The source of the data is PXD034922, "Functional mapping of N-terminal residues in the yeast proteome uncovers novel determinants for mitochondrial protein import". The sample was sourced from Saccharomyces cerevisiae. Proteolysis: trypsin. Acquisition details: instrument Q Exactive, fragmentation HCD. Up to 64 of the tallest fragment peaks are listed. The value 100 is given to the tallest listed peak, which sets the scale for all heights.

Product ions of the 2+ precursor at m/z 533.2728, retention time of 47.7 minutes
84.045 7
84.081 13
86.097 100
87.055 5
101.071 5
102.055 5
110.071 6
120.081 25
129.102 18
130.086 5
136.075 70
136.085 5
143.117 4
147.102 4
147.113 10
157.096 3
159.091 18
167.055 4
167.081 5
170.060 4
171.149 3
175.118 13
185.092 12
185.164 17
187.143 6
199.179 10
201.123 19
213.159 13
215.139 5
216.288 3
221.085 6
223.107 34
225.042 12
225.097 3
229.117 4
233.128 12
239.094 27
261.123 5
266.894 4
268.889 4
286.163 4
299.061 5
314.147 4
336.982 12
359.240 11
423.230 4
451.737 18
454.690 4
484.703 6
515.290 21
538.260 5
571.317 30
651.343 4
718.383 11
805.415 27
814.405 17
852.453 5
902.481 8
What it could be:
#1 YPSFPDAIR (99%)
Formula: C50H72N12O14; Calculated monoisotopic mass: 1064.5291 Da; Explained intensity: 49%; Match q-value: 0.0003; Protein: Pescadillo homolog (NOP7, P53261); Measured neutral mass: 1064.531 Da
Interpreted peaks:
ion	m/z
immonium L/I	86.097
immonium F	120.081
immonium Y	136.075
int PS-CO	157.096
int PS-H2O	167.081
y1	175.118
int PS	185.092
a2	233.128
b2	261.123
y5++	286.163
y3	359.240
y8++	451.737
y5	571.317
y6	718.383
y7	805.415
y8	902.481